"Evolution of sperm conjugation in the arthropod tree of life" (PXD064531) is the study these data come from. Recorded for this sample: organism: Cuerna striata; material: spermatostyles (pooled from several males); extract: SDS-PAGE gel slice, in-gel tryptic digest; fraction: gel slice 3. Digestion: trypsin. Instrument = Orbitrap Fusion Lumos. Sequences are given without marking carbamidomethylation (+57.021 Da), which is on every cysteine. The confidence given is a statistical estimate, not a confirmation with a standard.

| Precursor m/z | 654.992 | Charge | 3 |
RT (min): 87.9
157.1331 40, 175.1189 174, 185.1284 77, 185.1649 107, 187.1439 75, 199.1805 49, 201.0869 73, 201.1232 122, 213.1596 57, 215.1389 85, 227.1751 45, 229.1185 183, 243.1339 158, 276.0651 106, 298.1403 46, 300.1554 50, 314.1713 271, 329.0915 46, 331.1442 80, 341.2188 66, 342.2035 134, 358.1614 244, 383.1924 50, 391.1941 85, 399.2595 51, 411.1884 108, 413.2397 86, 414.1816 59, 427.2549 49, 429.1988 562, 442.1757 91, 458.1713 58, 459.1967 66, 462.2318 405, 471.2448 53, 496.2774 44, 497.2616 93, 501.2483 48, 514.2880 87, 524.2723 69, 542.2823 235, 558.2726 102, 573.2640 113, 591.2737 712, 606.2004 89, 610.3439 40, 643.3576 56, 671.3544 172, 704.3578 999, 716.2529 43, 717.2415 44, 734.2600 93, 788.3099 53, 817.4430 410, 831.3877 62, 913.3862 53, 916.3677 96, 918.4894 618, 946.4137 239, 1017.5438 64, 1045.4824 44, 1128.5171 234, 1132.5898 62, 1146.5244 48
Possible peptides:
  LVQCGLCDVTILEATDR	99%
Modified residues: only the fixed ones; Formula: C81H139N23O29S2; Matched intensity: 66%; Bonds covered: 14 of 16
Fragment annotation: 175.1189 is y1; 185.1649 is a2; 187.1439 is int(TI-CO); 199.1805 is int(IL-CO); 201.0869 is int(EA); 201.1232 is int(VT); 213.1596 is b2; 215.1389 is int(TI); 227.1751 is int(IL); 243.1339 is int(LE); 276.0651 is int(CD); 314.1713 is int(LEA); 331.1442 is int(CGL); 341.2188 is b3; 391.1941 is y3; 427.2549 is int(ILEA); 462.2318 is y4; 501.2483 is b4; 558.2726 is b5; 573.2640 is y5-H2O; 591.2737 is y5; 643.3576 is a6; 671.3544 is b6; 704.3578 is y6; 817.4430 is y7; 831.3877 is b7; 918.4894 is y8; 946.4137 is b8; 1045.4824 is b9; 1128.5171 is b10-H2O; 1132.5898 is y10; 1146.5244 is b10